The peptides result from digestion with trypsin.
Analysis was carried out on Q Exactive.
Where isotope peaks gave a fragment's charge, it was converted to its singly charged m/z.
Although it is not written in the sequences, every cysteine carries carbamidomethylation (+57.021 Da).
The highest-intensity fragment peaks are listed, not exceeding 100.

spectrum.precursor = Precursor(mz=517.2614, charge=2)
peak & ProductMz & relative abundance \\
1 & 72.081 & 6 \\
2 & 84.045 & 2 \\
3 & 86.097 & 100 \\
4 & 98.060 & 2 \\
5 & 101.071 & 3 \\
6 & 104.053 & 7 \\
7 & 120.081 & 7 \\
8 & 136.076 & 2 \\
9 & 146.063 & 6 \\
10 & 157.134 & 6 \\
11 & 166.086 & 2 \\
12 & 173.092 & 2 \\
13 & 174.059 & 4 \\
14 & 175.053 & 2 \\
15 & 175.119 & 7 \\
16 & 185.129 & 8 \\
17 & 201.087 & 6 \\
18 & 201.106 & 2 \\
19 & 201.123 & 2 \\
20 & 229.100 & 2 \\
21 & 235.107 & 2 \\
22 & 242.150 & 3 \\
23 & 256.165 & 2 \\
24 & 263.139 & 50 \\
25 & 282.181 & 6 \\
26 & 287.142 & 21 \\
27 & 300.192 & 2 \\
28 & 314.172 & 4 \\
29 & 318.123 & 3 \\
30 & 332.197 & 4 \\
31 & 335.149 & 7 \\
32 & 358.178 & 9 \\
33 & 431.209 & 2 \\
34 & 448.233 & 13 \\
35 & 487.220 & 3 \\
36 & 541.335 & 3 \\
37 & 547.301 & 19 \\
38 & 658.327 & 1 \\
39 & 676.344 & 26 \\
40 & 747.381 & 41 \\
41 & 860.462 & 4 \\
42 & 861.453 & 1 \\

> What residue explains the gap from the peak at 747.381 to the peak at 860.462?
Difference 113.081, in line with leucine or isoleucine (L/I) (residue mass 113.084).

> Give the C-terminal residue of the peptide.
The residue is arginine (R).

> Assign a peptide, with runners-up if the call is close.
1. [Acetyl]-MIAEVLCR | confident, 99%

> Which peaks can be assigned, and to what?
175.119 -> y1, 335.149 -> y2, 448.233 -> y3, 547.301 -> y4, 676.344 -> y5, 747.381 -> y6, 860.462 -> y7, 174.059 -> b1, 287.142 -> b2, 358.178 -> b3, 487.220 -> b4, 318.123 -> y2-NH3, 431.209 -> y3-NH3, 658.327 -> y5-H2O, 146.063 -> a1, 157.134 -> int. IA-CO, 173.092 -> int. AE-CO, 185.129 -> int. IA, 201.087 -> int. AE, 314.172 -> int. IAE, 72.081 -> Imm-V, 84.045 -> Imm-E-H2O, 86.097 -> Imm-L/I, 104.053 -> Imm-M